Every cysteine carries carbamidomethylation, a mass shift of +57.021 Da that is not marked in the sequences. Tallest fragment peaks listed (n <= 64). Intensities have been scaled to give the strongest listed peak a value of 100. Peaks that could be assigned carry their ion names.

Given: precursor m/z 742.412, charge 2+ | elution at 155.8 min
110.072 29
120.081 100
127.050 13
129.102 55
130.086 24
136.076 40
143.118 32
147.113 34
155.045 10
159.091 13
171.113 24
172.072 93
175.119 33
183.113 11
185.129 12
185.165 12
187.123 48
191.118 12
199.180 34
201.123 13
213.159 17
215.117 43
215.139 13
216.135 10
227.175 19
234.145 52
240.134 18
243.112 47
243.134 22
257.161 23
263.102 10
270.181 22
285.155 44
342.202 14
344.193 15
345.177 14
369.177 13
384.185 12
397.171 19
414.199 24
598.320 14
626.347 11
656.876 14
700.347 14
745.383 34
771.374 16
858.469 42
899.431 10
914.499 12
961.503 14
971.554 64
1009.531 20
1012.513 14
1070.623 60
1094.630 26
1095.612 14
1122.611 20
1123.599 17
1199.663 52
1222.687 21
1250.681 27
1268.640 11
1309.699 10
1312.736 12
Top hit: not identified
Neutral mass: 1482.809 Da

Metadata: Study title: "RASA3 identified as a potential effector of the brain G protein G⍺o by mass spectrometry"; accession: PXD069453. The sample is from Mus musculus. Sample details: material: whole brain lysate immunoprecipitate; treatment: anti-Gαo IP, GDP; dose: 100 µM nucleotide; extract: gel plug in-gel tryptic digest. Protein cleavage by trypsin. Mass spectrometer: Q Exactive Plus.